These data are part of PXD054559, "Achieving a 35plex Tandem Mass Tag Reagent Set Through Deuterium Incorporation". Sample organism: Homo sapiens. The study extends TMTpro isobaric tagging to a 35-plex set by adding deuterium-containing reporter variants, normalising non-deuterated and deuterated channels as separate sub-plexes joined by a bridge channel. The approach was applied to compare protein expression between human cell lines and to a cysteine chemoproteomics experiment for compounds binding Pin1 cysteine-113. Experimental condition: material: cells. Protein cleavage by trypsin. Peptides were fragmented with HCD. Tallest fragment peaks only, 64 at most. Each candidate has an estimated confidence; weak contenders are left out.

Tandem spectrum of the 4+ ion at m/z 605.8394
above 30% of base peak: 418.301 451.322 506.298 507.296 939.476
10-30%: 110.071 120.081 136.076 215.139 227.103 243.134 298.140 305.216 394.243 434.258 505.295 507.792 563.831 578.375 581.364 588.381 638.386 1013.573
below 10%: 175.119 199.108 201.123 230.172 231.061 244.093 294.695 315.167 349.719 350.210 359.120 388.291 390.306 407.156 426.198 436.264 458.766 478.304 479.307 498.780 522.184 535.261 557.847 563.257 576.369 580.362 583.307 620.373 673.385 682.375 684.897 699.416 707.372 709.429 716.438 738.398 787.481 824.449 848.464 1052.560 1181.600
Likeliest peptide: [TMTpro]-IYGADDIELLPEAQHK[TMTpro] (near certain, 99%)
Chemical formula: C97[13C]14H176N22[15N]4O33 | Theoretical neutral mass: 2419.3244 Da | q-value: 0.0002 | Protein: C-1-tetrahydrofolate synthase, cytoplasmic (MTHFD1, P11586) | Protein's organism: Homo sapiens | Neutral mass: 2419.328 Da
Annotated peaks:
507.296 y6^2
939.476 b6
418.301 b1
451.322 y1
588.381 y2
638.386 b3
110.071 immonium H
581.364 b2
136.076 immonium Y
298.140 internal PEA
243.134 internal IE
215.139 internal IE-CO
563.831 y7^2
1013.573 y6
305.216 cleaved tag
227.103 internal PE
394.243 y4^2
824.449 b5
709.429 b4
294.695 y2^2
390.306 a1
426.198 internal PEAQ
787.481 y4
1181.600 b8
699.416 y3-NH3
199.108 internal PE-CO
244.093 internal GAD
684.897 y9^2
350.210 y3-NH3^2
620.373 y8^2
563.257 internal PEAQH
407.156 internal YGAD
716.438 y3
359.120 internal GADD
498.780 y6-NH3^2
458.766 y5^2
231.061 internal DD
1052.560 b7